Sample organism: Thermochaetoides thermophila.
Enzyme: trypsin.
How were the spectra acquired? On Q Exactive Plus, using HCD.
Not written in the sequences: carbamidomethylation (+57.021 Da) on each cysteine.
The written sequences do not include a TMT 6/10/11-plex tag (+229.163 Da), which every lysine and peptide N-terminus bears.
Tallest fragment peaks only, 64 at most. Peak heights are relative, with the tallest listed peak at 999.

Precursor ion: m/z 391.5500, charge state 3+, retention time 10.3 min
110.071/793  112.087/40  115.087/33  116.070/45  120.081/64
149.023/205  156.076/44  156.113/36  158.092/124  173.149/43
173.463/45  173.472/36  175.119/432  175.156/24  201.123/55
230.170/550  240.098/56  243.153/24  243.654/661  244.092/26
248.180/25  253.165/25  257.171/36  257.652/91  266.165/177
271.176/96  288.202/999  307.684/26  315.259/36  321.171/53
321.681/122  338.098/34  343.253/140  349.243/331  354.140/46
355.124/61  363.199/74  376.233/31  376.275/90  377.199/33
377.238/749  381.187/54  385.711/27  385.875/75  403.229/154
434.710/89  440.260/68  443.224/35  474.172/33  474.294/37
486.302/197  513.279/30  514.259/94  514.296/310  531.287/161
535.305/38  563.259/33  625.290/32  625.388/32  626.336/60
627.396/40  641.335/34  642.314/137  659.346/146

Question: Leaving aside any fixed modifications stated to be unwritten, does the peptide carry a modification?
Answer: Modifications to report: none.

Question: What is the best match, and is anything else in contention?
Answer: {"FHQQDLR": "99%"}

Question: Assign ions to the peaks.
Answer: 175.119 y1, 288.202 y2, 403.229 y3, 531.287 y4, 659.346 y5, 377.238 b1, 514.296 b2, 257.652 b2(2+), 321.681 b3(2+), 385.711 b4(2+), 443.224 b5(2+), 158.092 y1-NH3, 271.176 y2-NH3, 513.279 y4-H2O, 514.259 y4-NH3, 641.335 y5-H2O, 642.314 y5-NH3, 321.171 y5-H2O(2+), 377.199 b4-NH3(2+), 434.710 b5-NH3(2+), 349.243 a1, 486.302 a2, 385.875 p-NH3(3+), 244.092 internal QD, 110.071 imm. H, 112.087 imm. R-NH3, 120.081 imm. F, 230.170 cleaved tag